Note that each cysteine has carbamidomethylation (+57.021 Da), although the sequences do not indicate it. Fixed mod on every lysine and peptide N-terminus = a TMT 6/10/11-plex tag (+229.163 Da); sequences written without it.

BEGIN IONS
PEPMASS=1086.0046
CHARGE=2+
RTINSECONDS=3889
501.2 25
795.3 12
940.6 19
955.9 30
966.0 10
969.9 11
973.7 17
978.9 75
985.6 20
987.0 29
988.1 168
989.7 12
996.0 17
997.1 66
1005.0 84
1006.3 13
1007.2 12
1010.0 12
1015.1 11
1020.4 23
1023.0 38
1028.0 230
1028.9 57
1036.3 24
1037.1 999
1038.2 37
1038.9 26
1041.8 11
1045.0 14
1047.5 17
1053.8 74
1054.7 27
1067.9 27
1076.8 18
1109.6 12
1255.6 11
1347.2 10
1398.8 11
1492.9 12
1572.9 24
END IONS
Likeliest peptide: TST(ph)PVRS(ph)PGGSTMM(ox)K
Confidence: very low
Runners-up: TST(ph)PVRSPGGS(ph)TM(ox)MK (very low); TST(ph)PVRSPGGS(ph)TMM(ox)K (very low); TS(ph)TPVRS(ph)PGGSTMM(ox)K (very low)
These differ only in where the modification sits.
Marked peaks under the best match:
  1037.1 p-H3PO4++
  501.2 b(3)-H3PO4
  1572.9 y(12)
  1020.4 b(7)-H3PO4

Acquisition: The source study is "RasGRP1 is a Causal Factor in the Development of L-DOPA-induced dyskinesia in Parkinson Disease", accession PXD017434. Sample species: Mus musculus. Sample conditions: material: striatum; treatment: L-DOPA; extract: phosphopeptide enrichment (Fe-NTA). Digestion protease: trypsin. Spectra from Orbitrap Fusion, fragmentation method CID. Fragment tolerance: 0.5 m/z.